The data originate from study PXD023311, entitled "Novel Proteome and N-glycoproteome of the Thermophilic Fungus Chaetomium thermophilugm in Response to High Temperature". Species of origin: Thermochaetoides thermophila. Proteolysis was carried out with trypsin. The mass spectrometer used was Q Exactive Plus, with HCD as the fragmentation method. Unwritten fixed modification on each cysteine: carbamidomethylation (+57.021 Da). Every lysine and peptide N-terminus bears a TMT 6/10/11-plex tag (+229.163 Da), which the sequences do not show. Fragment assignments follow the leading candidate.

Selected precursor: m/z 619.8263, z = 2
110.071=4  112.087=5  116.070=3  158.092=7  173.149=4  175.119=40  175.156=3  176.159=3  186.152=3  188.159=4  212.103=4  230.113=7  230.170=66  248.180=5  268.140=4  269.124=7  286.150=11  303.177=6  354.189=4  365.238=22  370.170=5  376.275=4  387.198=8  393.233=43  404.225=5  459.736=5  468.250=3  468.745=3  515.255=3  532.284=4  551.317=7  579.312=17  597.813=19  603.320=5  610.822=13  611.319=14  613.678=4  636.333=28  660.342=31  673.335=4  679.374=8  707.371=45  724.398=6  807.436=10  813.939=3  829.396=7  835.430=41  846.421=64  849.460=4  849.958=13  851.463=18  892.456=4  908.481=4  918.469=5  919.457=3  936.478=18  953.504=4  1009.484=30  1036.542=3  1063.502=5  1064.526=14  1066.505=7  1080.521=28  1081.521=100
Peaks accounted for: 175.119 (y1), 303.177 (y2), 404.225 (y3), 532.284 (y4), 603.320 (y5), 660.342 (y6), 846.421 (y7), 393.233 (b1), 579.312 (b2), 636.333 (b3), 707.371 (b4), 835.430 (b5), 936.478 (b6), 1064.526 (b7), 158.092 (y1-17), 286.150 (y2-17), 387.198 (y3-17), 515.255 (y4-17), 829.396 (y7-17), 918.469 (b6-18), 919.457 (b6-17), 365.238 (a1), 551.317 (a2), 679.374 (a4), 807.436 (a5), 908.481 (a6), 1036.542 (a7), 610.822 (parent-18^2+), 611.319 (parent-17^2+), 212.103 (internal-QT-18), 230.113 (internal-QT), 112.087 (Imm-R-17), 230.170 (intact tag)
Candidates, best first: {"YWGAQTQR": 0.99}
Elemental formula: C53[13C]4H84N15[15N]O15
Precursor mass error: -2.1 ppm
Bonds covered: 7 of 7
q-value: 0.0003
Protein match: fumarate hydratase (CTHT_0012530, G0S168)
Residues: 95-102